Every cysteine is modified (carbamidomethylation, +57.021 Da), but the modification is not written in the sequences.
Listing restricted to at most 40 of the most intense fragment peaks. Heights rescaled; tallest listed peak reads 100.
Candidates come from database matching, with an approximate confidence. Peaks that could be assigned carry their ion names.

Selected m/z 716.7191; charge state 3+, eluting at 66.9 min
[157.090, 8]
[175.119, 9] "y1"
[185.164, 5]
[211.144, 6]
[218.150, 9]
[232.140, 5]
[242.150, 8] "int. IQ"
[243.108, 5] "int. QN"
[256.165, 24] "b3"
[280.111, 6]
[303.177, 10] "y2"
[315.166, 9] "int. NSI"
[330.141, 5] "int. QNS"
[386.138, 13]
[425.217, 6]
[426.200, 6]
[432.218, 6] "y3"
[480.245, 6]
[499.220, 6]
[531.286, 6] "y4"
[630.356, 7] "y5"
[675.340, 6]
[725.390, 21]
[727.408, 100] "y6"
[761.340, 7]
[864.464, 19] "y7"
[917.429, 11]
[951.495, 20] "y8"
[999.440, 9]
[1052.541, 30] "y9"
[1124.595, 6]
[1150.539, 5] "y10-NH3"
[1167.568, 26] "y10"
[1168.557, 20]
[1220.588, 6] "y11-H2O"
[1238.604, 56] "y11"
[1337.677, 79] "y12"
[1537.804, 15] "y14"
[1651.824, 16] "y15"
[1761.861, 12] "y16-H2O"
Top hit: VGVIQNSIVADTSHPVVEQR
Confidence: 99%
PTMs: none; Chemical formula: C92H154N28O31; Monoisotopic mass: 2147.1335 Da; Mass error: +0.9 ppm; Backbone bonds with an ion: 15 of 19; Precursor neutral mass: 2147.135 Da; Order not shown by the fragments: V1-V3, I4-Q5, S7-I8

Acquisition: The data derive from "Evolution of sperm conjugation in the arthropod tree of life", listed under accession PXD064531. Recorded for this sample: organism: Cuerna striata; material: spermatostyles (pooled from several males); extract: SDS-PAGE gel slice, in-gel tryptic digest; fraction: gel slice 3. Proteins were digested with trypsin. Acquisition instrument: Orbitrap Fusion Lumos.